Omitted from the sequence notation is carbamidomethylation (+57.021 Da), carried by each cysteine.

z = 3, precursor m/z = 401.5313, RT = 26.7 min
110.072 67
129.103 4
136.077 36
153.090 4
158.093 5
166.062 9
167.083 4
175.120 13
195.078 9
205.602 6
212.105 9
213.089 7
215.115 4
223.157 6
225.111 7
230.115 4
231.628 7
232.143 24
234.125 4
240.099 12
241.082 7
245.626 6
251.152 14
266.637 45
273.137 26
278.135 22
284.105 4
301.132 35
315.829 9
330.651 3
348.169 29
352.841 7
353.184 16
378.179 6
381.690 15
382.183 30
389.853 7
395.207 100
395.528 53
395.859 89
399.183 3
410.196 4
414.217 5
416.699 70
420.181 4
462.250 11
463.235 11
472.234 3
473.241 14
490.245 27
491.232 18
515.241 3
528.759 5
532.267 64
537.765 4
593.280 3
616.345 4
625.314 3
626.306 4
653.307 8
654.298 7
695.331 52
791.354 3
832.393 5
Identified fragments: y(1)+ at 175.120, y(2)+ at 232.143, y(3)+ at 395.207, y(4)+ at 532.267, y(4)++ at 266.637, y(5)+ at 695.331, y(5)++ at 348.169, y(6)+ at 832.393, y(6)++ at 416.699, y(6)+++ at 278.135, y(7)++ at 473.241, y(7)+++ at 315.829, y(8)++ at 537.765, y(1)-NH3+ at 158.093, y(2)-NH3+ at 215.115, y(3)-NH3+ at 378.179, y(4)-NH3+ at 515.241, y(8)-H2O++ at 528.759, b(2)-H2O+ at 240.099, b(2)-NH3+ at 241.082, b(3)-H2O+ at 353.184, b(4)-H2O+ at 490.245, b(4)-NH3+ at 491.232, b(4)-H2O++ at 245.626, b(5)-H2O+ at 653.307, b(5)-NH3+ at 654.298, b(6)-NH3+ at 791.354, a(2)+ at 230.115, prec-H2O+++ at 395.528, prec-NH3+++ at 395.859, int IH-CO at 223.157, int IH at 251.152, int HY-CO at 273.137, int HY at 301.132, int IHY at 414.217, H immonium at 110.072, Y immonium at 136.077
Putative IDs:
1. QEIHYHYGR	near certain
Formula: C54H75N17O15
Calculated monoisotopic mass: 1201.5629 Da
Precursor mass error: +7.7 ppm
Cleavages seen: 8 of 8

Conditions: Sample source (organism): Homo sapiens. The enzyme used for digestion was trypsin. Which fragmentation method? HCD.